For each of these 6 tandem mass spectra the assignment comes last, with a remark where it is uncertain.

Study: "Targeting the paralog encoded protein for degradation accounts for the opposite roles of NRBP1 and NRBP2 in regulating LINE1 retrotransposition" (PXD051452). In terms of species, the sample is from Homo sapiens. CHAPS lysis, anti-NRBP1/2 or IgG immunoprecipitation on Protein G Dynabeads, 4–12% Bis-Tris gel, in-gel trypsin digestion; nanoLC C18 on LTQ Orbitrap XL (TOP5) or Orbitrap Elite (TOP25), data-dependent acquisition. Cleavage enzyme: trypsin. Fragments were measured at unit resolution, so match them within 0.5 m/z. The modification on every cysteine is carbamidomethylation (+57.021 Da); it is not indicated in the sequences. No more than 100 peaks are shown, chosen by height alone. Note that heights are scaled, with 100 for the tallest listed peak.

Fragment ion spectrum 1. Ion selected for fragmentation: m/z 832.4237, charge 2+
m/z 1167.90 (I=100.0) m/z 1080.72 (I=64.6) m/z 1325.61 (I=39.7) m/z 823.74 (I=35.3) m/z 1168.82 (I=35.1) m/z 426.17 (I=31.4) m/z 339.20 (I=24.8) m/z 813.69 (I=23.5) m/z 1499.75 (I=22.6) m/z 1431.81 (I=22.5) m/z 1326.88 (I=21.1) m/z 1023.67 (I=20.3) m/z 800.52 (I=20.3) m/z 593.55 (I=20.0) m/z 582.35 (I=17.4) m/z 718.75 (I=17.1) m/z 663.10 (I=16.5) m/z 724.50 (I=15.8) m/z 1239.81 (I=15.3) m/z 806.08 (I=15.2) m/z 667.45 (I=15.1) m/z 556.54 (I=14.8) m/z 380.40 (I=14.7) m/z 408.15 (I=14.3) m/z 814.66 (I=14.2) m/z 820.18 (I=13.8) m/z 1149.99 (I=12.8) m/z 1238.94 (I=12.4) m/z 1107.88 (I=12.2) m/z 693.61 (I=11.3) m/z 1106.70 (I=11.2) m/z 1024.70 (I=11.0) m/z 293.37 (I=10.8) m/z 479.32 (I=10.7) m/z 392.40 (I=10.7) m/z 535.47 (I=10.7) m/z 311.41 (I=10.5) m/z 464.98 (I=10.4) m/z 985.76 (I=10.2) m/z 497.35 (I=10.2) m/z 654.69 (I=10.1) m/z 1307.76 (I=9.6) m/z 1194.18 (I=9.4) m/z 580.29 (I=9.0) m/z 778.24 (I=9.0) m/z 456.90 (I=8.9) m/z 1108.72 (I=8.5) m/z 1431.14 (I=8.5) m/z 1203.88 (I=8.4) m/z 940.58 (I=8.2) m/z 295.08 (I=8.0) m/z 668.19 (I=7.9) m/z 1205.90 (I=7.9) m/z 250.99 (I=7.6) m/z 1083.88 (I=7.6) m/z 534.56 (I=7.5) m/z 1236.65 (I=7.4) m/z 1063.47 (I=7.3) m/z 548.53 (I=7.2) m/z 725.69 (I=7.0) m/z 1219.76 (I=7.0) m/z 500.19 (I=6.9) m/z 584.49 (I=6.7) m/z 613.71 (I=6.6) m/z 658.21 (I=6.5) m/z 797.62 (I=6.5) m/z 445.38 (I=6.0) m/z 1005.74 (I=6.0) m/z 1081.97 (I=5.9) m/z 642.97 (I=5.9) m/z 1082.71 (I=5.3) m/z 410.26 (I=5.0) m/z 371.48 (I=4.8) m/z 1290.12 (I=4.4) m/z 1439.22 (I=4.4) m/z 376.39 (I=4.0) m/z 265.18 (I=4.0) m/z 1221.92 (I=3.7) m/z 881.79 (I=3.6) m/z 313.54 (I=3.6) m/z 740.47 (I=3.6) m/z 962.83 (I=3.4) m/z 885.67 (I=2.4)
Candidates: {"[Delta:H(2)C(2)]-AGAISASGPELQGAGHSK": "80%"}
Peaks accounted for: [(1167.90, "y12"), (1080.72, "y11"), (1325.61, "y14"), (823.74, "parent-H2O^2+"), (1168.82, "y12 13C"), (426.17, "b5"), (339.20, "b4"), (1499.75, "b17-H2O"), (1023.67, "y10"), (667.45, "y7-NH3"), (556.54, "y6"), (408.15, "b5-H2O"), (1238.94, "y13"), (1024.70, "y10 13C"), (479.32, "b6-H2O"), (311.41, "a4"), (497.35, "b6"), (1307.76, "y14-H2O"), (1236.65, "b14"), (1219.76, "b14-NH3"), (797.62, "y8"), (1005.74, "y10-H2O"), (410.26, "y4-H2O"), (371.48, "y3")]

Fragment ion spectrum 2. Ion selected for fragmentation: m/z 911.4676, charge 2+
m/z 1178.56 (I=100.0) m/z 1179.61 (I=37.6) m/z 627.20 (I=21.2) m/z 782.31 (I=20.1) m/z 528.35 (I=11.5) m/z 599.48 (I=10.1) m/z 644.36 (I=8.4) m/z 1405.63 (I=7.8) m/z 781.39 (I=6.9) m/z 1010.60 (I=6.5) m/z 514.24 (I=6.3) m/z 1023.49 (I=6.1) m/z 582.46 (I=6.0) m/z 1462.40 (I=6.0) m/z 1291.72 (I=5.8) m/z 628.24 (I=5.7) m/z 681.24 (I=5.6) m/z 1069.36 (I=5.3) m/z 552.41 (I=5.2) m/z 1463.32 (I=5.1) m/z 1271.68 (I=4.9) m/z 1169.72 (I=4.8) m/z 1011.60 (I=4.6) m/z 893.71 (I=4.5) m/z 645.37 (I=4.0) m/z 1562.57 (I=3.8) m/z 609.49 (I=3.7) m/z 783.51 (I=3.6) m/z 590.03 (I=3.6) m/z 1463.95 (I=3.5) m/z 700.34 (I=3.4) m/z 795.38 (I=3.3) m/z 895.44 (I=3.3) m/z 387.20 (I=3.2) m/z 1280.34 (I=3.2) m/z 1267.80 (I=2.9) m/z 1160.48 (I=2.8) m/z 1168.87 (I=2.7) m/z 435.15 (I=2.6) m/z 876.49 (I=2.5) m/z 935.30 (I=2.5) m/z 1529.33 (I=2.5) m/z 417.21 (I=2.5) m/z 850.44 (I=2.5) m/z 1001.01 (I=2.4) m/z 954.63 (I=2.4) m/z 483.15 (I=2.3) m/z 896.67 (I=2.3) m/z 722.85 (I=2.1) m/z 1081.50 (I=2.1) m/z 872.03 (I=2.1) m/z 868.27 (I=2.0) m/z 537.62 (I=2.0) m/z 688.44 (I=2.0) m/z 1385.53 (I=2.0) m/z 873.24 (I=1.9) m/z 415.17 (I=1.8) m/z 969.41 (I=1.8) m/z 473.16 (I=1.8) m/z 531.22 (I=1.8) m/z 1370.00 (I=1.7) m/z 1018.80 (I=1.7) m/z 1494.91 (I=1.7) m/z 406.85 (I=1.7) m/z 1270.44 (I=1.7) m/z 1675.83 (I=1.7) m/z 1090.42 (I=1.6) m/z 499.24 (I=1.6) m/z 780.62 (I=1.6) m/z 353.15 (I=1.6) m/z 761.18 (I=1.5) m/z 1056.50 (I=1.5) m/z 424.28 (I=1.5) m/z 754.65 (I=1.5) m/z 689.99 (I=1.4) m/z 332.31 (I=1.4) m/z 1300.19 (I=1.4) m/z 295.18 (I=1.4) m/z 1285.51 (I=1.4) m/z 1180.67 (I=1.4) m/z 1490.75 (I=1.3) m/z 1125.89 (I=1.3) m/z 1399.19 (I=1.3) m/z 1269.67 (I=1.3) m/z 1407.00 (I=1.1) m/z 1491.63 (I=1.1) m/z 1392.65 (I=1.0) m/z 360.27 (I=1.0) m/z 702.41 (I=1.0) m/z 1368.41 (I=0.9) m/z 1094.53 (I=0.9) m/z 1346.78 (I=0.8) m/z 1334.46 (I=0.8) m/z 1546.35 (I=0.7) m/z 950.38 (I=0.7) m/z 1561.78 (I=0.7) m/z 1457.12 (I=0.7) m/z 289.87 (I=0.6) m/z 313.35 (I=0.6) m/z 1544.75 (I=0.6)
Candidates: {"LFVGNLPADITEDE[Methyl]FK": "70%", "LFVGNLPADITED[Methyl]EFK": "15%", "LFVGNLPADITE[Methyl]DEFK": "5%"}
The peaks do not settle the modification site.
Peaks accounted for (first sequence): [(1178.56, "y10"), (1179.61, "y10 13C"), (627.20, "b6-NH3"), (782.31, "y6"), (644.36, "b6"), (1405.63, "y12"), (781.39, "y14^2+"), (1010.60, "y8"), (514.24, "b5-NH3"), (1023.49, "b10-NH3"), (1291.72, "y11"), (628.24, "b6-NH3 13C"), (681.24, "y5"), (552.41, "y4"), (1011.60, "y8 13C"), (645.37, "b6 13C"), (783.51, "y6 13C"), (795.38, "b8-NH3"), (895.44, "y7"), (1160.48, "y10-H2O"), (417.21, "b4"), (1081.50, "y9"), (1385.53, "b13")]

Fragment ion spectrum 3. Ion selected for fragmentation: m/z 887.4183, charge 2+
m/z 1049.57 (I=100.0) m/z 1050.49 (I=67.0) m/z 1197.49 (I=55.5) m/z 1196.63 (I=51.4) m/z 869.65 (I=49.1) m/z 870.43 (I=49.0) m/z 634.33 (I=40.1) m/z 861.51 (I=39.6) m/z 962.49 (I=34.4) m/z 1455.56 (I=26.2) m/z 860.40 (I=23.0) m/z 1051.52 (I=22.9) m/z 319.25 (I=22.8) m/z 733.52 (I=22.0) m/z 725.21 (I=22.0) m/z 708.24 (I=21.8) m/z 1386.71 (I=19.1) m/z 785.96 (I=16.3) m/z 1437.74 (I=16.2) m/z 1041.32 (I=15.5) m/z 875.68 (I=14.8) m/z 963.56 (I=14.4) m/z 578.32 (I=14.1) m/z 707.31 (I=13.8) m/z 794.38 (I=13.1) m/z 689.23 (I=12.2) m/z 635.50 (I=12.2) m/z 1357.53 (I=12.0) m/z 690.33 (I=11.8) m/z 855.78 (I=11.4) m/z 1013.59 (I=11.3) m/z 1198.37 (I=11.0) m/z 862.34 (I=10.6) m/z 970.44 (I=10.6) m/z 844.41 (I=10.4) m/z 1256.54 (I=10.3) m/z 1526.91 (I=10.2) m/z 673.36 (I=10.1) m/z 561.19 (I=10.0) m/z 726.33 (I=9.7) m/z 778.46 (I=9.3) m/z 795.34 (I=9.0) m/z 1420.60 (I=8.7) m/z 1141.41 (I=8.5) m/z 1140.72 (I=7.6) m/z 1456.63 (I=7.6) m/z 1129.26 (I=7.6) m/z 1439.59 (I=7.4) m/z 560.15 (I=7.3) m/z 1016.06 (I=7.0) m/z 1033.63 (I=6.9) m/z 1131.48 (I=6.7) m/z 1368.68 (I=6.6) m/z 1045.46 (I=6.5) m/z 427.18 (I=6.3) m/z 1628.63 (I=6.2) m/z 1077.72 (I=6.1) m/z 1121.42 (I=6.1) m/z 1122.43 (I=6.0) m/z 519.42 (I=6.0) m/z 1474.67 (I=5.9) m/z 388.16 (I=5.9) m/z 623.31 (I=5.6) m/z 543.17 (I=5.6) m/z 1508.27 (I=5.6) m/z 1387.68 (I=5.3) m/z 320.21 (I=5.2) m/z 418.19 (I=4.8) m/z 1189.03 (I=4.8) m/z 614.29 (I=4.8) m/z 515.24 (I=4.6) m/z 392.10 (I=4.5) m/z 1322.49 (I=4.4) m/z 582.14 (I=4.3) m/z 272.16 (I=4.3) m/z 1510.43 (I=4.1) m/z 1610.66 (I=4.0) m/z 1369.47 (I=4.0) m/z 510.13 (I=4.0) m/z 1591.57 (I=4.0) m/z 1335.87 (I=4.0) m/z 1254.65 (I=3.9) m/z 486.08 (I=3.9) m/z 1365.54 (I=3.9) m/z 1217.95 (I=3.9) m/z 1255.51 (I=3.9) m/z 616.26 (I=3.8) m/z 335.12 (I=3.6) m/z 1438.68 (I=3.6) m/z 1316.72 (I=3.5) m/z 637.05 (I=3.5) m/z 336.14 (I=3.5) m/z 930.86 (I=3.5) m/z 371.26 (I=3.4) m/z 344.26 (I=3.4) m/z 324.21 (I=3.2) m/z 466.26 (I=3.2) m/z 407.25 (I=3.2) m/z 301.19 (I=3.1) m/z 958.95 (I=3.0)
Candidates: {"GENSW[Trp->Kynurenin]FSTQVDTVATK": "90%"}
Molecular formula: C76H116N20O29; Theoretical neutral mass: 1772.8217 Da; Residues whose order the peaks leave open: G1-S4, A14-K16
Peaks accounted for: [(1049.57, "y10"), (1050.49, "y10 13C"), (1196.63, "y11"), (634.33, "y6"), (861.51, "y8"), (962.49, "y9"), (1455.56, "b13"), (319.25, "y3"), (733.52, "y7"), (725.21, "b6"), (708.24, "b6-NH3"), (1386.71, "y12"), (1437.74, "b13-H2O"), (1041.32, "b9"), (963.56, "y9 13C"), (578.32, "b5"), (707.31, "b6-H2O"), (794.38, "b7-H2O or y14^2+"), (635.50, "y6 13C"), (862.34, "y8 13C"), (844.41, "y8-NH3"), (561.19, "b5-NH3"), (726.33, "b6 13C"), (560.15, "b5-H2O"), (1368.68, "y12-H2O"), (519.42, "y5"), (388.16, "b4"), (1387.68, "y12 13C"), (418.19, "y4"), (1610.66, "b15-NH3"), (1255.51, "b11"), (616.26, "y6-H2O"), (371.26, "b4-NH3")]

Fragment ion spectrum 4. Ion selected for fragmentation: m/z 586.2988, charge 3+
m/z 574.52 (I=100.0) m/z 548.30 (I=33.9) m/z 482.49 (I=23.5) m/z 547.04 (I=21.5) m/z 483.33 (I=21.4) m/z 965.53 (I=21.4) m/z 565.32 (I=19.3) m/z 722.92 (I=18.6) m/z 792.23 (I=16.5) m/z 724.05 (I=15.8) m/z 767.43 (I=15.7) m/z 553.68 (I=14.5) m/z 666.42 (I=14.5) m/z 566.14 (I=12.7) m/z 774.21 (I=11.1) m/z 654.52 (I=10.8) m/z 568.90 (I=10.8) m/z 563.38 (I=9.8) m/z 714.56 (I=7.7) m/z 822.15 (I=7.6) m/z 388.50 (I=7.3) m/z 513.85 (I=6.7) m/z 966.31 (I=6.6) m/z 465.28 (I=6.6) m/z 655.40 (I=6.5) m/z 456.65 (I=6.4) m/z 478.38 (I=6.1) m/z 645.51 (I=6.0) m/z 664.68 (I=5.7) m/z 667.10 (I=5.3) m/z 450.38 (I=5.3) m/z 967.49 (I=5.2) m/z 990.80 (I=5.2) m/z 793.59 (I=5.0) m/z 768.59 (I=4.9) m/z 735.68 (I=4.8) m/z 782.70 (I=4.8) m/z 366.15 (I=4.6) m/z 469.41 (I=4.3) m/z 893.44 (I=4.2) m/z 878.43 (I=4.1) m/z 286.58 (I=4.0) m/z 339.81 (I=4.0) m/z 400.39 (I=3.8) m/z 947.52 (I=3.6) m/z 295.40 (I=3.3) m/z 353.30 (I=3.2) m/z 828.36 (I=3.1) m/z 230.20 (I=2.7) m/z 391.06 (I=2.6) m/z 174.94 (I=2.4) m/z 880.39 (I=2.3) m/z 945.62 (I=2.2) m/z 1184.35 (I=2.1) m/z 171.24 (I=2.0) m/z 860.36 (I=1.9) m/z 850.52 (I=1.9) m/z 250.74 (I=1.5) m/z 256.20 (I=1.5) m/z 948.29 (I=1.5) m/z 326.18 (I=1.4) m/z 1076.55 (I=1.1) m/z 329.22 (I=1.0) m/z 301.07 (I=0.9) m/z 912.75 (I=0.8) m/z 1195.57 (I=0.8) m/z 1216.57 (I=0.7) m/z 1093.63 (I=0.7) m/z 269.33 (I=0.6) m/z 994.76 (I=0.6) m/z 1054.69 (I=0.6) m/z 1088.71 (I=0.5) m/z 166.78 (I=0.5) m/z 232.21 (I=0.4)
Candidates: {"GGPTHLTKPTTTSSSER": "99%"}
Molecular formula: C72H121N23O28; Theoretical neutral mass: 1755.8751 Da; Residues whose order the peaks leave open: P3-T4, P9-T10, S14-E16
Peaks accounted for: [(548.30, "y5-NH3 or y15^3+"), (482.49, "y13^3+"), (965.53, "y9"), (565.32, "y5"), (722.92, "y13^2+"), (792.23, "b16^2+"), (767.43, "y7"), (666.42, "y6"), (654.52, "y12^2+"), (563.38, "b6"), (822.15, "y15^2+"), (478.38, "y4"), (645.51, "y12-H2O^2+"), (450.38, "b5"), (768.59, "y7 13C"), (947.52, "y9-H2O"), (1093.63, "y10")]

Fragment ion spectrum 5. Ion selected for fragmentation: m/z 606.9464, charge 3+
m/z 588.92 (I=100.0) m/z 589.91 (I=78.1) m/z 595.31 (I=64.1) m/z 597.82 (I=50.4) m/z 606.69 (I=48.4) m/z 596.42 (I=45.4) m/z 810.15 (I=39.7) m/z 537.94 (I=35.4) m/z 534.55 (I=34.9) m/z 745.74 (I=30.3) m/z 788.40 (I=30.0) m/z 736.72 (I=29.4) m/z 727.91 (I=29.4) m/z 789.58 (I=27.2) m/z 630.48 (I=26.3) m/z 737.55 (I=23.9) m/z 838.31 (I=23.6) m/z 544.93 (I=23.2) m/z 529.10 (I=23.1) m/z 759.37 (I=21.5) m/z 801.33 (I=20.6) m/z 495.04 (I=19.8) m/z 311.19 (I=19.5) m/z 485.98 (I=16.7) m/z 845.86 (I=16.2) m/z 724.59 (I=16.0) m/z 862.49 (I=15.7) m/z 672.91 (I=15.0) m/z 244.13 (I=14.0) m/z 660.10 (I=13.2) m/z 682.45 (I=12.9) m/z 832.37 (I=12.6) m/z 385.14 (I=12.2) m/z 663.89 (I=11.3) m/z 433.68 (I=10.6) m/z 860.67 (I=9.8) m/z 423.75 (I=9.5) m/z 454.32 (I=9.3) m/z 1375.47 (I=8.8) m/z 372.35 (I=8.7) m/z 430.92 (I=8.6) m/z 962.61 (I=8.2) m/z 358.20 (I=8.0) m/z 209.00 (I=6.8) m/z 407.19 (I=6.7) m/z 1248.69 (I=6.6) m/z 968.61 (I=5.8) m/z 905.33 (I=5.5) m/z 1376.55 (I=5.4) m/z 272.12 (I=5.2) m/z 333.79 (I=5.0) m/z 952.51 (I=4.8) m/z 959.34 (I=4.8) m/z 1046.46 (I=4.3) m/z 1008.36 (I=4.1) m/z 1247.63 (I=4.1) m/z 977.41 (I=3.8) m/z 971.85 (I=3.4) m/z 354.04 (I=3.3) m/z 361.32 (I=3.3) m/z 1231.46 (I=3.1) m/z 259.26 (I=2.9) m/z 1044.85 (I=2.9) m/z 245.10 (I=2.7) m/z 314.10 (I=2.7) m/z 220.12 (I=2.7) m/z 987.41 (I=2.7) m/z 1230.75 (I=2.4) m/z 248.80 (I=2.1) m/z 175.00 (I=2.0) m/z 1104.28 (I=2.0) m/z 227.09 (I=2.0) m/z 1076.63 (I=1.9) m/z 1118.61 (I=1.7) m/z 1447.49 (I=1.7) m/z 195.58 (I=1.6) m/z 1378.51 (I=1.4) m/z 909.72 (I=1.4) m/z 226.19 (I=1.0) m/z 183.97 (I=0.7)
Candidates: {"GE[Methyl]KEEEDKDDEEKPK": "75%"}
Peaks accounted for: [(595.31, "b10^2+"), (810.15, "y13^2+"), (537.94, "b9^2+"), (745.74, "y12^2+"), (788.40, "b13^2+"), (630.48, "y5"), (801.33, "y13-NH3^2+ or y13-H2O^2+"), (495.04, "y8^2+"), (311.19, "b3-H2O"), (485.98, "y8-H2O^2+"), (724.59, "b12^2+"), (244.13, "y2"), (660.10, "b11^2+"), (372.35, "y3"), (430.92, "y7^2+"), (407.19, "b7-H2O^2+"), (959.34, "b8"), (1447.49, "b12"), (226.19, "y2-H2O")]

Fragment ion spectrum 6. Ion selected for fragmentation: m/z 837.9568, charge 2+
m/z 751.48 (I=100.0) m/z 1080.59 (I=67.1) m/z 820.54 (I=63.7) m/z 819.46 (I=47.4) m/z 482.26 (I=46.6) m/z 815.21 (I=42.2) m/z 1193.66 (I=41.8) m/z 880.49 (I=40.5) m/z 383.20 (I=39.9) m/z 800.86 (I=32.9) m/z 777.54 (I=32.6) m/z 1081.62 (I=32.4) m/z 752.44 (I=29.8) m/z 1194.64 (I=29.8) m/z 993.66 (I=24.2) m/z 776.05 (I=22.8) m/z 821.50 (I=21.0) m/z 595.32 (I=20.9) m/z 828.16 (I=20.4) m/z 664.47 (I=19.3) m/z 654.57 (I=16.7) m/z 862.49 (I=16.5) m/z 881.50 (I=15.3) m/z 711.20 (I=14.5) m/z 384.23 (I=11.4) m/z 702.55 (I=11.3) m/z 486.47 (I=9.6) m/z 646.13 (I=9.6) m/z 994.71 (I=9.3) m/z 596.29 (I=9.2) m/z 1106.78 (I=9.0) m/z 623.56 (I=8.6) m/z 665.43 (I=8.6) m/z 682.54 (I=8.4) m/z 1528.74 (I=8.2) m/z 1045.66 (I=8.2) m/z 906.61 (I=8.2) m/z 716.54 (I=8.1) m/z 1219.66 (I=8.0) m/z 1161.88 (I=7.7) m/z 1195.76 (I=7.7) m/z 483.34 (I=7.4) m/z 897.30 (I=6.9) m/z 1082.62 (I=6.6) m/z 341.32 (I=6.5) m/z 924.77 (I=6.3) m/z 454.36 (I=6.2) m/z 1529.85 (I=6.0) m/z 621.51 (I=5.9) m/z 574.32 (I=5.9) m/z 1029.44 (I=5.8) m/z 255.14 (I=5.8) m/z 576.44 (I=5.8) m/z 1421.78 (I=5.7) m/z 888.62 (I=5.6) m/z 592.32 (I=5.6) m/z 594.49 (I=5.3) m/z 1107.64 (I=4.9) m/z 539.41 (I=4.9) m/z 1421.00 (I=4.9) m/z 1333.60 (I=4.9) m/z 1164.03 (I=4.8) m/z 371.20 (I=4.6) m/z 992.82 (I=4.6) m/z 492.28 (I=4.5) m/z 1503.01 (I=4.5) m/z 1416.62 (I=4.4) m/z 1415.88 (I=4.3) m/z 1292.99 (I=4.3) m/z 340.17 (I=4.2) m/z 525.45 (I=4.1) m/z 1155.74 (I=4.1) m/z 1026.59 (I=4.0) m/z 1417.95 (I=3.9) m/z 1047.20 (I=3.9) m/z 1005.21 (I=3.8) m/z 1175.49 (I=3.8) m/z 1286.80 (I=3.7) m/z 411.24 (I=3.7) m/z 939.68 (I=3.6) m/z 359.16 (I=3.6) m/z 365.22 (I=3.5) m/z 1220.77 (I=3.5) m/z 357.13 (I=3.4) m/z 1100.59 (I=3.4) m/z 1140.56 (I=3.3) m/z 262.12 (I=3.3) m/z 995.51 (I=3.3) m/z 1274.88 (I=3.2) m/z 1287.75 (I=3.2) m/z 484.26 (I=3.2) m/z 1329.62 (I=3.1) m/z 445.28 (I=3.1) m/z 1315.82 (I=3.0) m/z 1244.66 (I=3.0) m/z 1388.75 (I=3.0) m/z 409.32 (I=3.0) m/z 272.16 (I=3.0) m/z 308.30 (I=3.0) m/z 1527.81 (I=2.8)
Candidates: {"[Delta:H(2)C(2)]-VEQVLSLEPQHELK": "90%"}
Theoretical neutral mass: 1673.8988 Da; Residues whose order the peaks leave open: V1-E2, P9-H11
Peaks accounted for: [(751.48, "y6"), (1080.59, "y9"), (482.26, "b4"), (1193.66, "y10"), (880.49, "y7"), (383.20, "b3"), (777.54, "b7-H2O"), (1081.62, "y9 13C"), (752.44, "y6 13C"), (1194.64, "y10 13C"), (993.66, "y8"), (595.32, "b5"), (664.47, "b6-H2O"), (862.49, "y7-H2O"), (881.50, "y7 13C"), (711.20, "y12^2+"), (384.23, "b3 13C"), (994.71, "y8 13C"), (596.29, "b5 13C"), (682.54, "b6"), (1528.74, "b13"), (906.61, "b8-H2O"), (483.34, "b4 13C"), (454.36, "a4"), (1529.85, "b13 13C"), (255.14, "b2"), (371.20, "y3-H2O"), (1415.88, "b12"), (1286.80, "b11"), (365.22, "b3-H2O"), (1287.75, "b11 13C")]